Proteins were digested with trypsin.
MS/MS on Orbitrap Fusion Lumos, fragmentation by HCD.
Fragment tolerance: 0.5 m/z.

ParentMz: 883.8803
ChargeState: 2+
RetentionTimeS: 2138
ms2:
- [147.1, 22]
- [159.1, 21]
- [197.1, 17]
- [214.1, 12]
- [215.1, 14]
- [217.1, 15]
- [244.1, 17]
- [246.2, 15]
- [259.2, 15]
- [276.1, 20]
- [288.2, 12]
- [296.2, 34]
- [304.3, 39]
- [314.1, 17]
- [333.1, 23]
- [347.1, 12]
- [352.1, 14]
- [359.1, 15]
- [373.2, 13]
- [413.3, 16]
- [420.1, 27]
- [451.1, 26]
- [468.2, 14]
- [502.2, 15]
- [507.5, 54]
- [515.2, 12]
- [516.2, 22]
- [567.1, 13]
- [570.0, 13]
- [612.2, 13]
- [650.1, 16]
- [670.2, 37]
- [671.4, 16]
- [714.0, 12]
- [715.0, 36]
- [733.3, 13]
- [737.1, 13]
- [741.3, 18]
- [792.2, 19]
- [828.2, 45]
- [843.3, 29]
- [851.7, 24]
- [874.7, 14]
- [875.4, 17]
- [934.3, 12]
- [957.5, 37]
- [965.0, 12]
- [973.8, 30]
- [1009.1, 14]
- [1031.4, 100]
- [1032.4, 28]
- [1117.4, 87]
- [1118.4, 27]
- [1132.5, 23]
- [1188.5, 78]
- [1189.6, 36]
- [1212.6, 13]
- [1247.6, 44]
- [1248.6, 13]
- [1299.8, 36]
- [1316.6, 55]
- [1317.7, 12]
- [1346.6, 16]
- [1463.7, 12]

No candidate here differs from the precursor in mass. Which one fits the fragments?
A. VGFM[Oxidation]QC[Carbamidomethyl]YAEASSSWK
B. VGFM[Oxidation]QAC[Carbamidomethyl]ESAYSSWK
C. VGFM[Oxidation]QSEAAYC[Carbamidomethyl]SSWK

B.

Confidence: 99%
Fragment annotation: 147.1 (y1), 159.1 (immonium W), 276.1 (a3), 304.3 (b3), 333.1 (y2), 420.1 (y3), 451.1 (b4), 507.5 (y4), 650.1 (b6), 670.2 (y5), 671.4 (y5 13C), 741.3 (y6), 792.2 (b7-H2O), 828.2 (y7), 874.7 (p-H2O^2+), 957.5 (y8), 1117.4 (y9), 1118.4 (y9 13C), 1188.5 (y10), 1189.6 (y10 13C), 1316.6 (y11), 1317.7 (y11 13C), 1463.7 (y12)